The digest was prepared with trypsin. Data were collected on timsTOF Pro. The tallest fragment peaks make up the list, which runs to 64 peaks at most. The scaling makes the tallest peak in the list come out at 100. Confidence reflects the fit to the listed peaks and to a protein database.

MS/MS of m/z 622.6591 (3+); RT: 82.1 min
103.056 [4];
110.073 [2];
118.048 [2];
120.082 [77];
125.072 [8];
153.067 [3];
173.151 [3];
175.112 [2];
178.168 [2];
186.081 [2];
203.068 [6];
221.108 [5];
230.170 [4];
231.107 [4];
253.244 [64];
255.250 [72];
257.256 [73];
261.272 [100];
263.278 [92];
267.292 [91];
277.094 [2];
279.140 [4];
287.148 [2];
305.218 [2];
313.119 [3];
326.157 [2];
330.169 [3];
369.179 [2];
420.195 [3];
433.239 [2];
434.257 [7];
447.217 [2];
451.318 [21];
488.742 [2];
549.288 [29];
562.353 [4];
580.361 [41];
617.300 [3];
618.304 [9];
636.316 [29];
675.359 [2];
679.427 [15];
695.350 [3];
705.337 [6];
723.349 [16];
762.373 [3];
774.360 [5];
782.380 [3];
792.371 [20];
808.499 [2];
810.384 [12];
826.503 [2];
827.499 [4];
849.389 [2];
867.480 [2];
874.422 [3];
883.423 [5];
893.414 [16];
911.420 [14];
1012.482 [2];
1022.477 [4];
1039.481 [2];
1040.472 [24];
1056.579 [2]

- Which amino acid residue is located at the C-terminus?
  It is lysine (K).

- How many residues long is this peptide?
  11 amino acid residues.

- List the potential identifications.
  [TMTpro]-EDSSSTEFVEK[TMTpro] (prob. 99%)

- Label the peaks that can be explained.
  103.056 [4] [unknown];
110.073 [2] [unknown];
118.048 [2] [unknown];
120.082 [77] [imm F];
125.072 [8] [unknown];
153.067 [3] [unknown];
173.151 [3] [unknown];
175.112 [2] [unknown];
178.168 [2] [unknown];
186.081 [2] [unknown];
203.068 [6] [unknown];
221.108 [5] [unknown];
230.170 [4] [unknown];
231.107 [4] [unknown];
253.244 [64] [unknown];
255.250 [72] [unknown];
257.256 [73] [unknown];
261.272 [100] [unknown];
263.278 [92] [unknown];
267.292 [91] [unknown];
277.094 [2] [unknown];
279.140 [4] [unknown];
287.148 [2] [unknown];
305.218 [2] [unknown];
313.119 [3] [unknown];
326.157 [2] [unknown];
330.169 [3] [unknown];
369.179 [2] [unknown];
420.195 [3] [unknown];
433.239 [2] [unknown];
434.257 [7] [b(1)+];
447.217 [2] [unknown];
451.318 [21] [y(1)+];
488.742 [2] [unknown];
549.288 [29] [b(2)+];
562.353 [4] [y(2)-H2O+];
580.361 [41] [y(2)+];
617.300 [3] [unknown];
618.304 [9] [b(3)-H2O+];
636.316 [29] [b(3)+];
675.359 [2] [unknown];
679.427 [15] [y(3)+];
695.350 [3] [a(4)+];
705.337 [6] [b(4)-H2O+];
723.349 [16] [b(4)+];
762.373 [3] [unknown];
774.360 [5] [unknown];
782.380 [3] [a(5)+];
792.371 [20] [b(5)-H2O+];
808.499 [2] [y(4)-H2O+];
810.384 [12] [b(5)+];
826.503 [2] [y(4)+];
827.499 [4] [unknown];
849.389 [2] [unknown];
867.480 [2] [unknown];
874.422 [3] [unknown];
883.423 [5] [unknown];
893.414 [16] [b(6)-H2O+];
911.420 [14] [b(6)+];
1012.482 [2] [a(7)+];
1022.477 [4] [b(7)-H2O+];
1039.481 [2] [unknown];
1040.472 [24] [b(7)+];
1056.579 [2] [y(6)+]

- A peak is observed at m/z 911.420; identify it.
  That peak, m/z 911.420, is b(6)+: the first 6 residues (EDSSST), charge 1+.

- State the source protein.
  Sorting nexin-2 (Snx2, A0A9J7FG54), residues 224 to 234; the same sequence is also encoded elsewhere (other genes: 1).

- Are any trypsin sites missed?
  Missed cleavages: none.